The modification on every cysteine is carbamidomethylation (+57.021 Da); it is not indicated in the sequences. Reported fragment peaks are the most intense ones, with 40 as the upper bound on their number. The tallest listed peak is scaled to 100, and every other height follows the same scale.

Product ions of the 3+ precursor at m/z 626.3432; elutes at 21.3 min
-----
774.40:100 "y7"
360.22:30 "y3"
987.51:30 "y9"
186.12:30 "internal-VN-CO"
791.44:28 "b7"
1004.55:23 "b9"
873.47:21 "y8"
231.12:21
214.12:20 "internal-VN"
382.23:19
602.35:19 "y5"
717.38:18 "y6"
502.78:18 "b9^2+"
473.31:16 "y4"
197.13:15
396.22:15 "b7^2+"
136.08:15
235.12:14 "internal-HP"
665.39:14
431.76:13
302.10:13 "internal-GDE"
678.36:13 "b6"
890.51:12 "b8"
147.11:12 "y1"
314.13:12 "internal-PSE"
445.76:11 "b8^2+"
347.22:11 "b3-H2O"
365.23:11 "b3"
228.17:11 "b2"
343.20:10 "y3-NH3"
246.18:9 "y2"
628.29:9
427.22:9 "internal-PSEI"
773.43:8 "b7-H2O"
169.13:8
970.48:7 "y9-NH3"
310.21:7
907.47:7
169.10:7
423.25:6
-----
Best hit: VKHPSEIVNVGDEINVK
Certainty: confident
Mods: none; Elemental formula: C82H137N23O27; Theoretical neutral mass: 1876.0054 Da; Error: +1.2 ppm; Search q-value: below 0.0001; Observed mass: 1876.008 Da; Stretches of unproven order: V1-K2, P4-E6

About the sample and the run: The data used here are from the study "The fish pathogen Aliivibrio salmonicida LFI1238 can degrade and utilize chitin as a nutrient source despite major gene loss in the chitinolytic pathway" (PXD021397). Sample from Aliivibrio salmonicida LFI1238. Sample details: strain: LFI1238; medium: minimal medium with 1% beta-chitin as sole carbon source; time: mid-exponential phase. Peptides were generated by digestion with trypsin. Measured on Q Exactive (HCD).